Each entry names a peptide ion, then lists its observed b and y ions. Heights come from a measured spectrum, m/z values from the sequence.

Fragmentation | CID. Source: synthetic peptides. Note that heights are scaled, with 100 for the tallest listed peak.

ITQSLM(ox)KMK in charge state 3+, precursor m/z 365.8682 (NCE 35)
147.113   1 "y1+"
215.139   12 "b2+"
333.688   1 "y5++"
377.204   4 "y6++"
406.248   1 "y3+"
409.726   3 "b7++"
430.230   1 "b4+"
441.233   44 "y7++"
475.246   2 "b8++"
491.757   100 "y8++"
553.284   2 "y4+"
753.400   1 "y6+"

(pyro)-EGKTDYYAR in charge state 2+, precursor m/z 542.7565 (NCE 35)
175.119   7 "y1+"
246.156   13 "y2+"
297.156   13 "b3+"
344.158   1 "y5++"
398.203   29 "b4+"
409.219   53 "y3+"
458.730   23 "y7++"
487.241   2 "y8++"
513.230   56 "b5+"
572.283   100 "y4+"
676.294   12 "b6+"
687.310   78 "y5+"
788.357   80 "y6+"
839.357   6 "b7+"
910.394   6 "b8+"

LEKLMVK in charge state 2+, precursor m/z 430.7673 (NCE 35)
147.113   8 "y1+"
243.134   23 "b2+"
246.181   6 "y2+"
309.704   7 "y5++"
371.229   2 "b3+"
374.225   7 "y6++"
377.222   9 "y3+"
484.313   6 "b4+"
490.306   26 "y4+"
615.353   8 "b5+"
618.401   100 "y5+"
714.422   24 "b6+"
747.443   22 "y6+"

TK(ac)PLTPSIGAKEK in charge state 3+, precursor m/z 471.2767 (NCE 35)
272.160   17 "b2+"
415.243   6 "y8++"
532.309   5 "y5+"
570.835   100 "y11++"
583.345   2 "b5+"
633.359   1 "b12++"
767.430   1 "b7+"
829.478   3 "y8+"
930.525   2 "y9+"

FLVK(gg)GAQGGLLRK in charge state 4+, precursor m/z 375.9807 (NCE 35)
261.160   13 "b2+"
301.687   8 "b4++"
322.216   2 "y6++"
360.228   3 "b3+"
365.716   1 "b6++"
381.232   1 "y10+++"
386.245   3 "y7++"
414.254   100 "y11+++"
416.298   1 "y3+"
421.764   3 "y8++"
450.275   17 "y9++"
451.949   8 "y12+++"

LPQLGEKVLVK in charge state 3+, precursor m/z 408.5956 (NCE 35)
211.144   1 "b2+"
433.261   2 "b8++"
443.292   1 "y8++"
507.321   30 "y9++"
539.337   1 "b10++"
555.848   100 "y10++"

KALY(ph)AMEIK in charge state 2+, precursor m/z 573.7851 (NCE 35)
200.139   3 "b2+"
260.197   39 "y2+"
260.644   10 "y4++"
296.162   3 "y5++"
313.223   3 "b3+"
314.149   3 "b5++"
379.669   2 "b6++"
389.239   8 "y3+"
417.677   7 "y6++"
444.190   3 "b7++"
474.219   6 "y7++"
500.732   3 "b8++"
509.738   9 "y8++"
520.280   10 "y4+"
556.253   46 "b4+"
591.317   10 "y5+"
627.290   5 "b5+"
758.331   7 "b6+"
834.347   18 "y6+"
887.373   100 "b7+"
947.431   44 "y7+"
1000.457   39 "b8+"
1018.468   91 "y8+"